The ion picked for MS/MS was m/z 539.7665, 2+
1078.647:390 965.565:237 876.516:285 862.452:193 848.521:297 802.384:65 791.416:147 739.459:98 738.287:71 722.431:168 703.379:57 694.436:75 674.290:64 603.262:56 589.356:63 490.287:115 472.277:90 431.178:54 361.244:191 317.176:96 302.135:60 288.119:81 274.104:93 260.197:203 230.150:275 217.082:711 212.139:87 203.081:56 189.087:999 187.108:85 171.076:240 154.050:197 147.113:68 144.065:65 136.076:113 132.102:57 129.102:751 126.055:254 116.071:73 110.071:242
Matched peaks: 132.10: y1 +L; 260.20: y2 +K; 361.24: y3 +T; 490.29: y4 +E; 589.36: y5 +V; 791.42: y7 +SD; 862.45: y8 +A; 217.08: b2 +SE; 288.12: b3 +A; 472.28: y4-H2O; 189.09: a2; 274.10: ASD internal; 302.14: SDV internal; 431.18: SDVE internal
What it could be:
- SEASDVETKL | confident
Mods: none
Chemical formula: C44H75N11O20
Precursor error: -0.5 ppm
Intensity explained: 41%
Source protein: Nesprin-2 (SYNE2, Q8WXH0)
Organism: Homo sapiens
Measured neutral mass: 1077.518 Da
Residues whose order the peaks leave open: S1-E2, S4-D5

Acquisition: Material from Homo sapiens was analysed. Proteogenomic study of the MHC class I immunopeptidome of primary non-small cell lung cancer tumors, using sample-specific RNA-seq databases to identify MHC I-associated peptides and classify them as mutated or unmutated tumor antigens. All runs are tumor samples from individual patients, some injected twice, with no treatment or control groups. The analysis was done without digesting the sample with a protease. Instrument = orbitrap.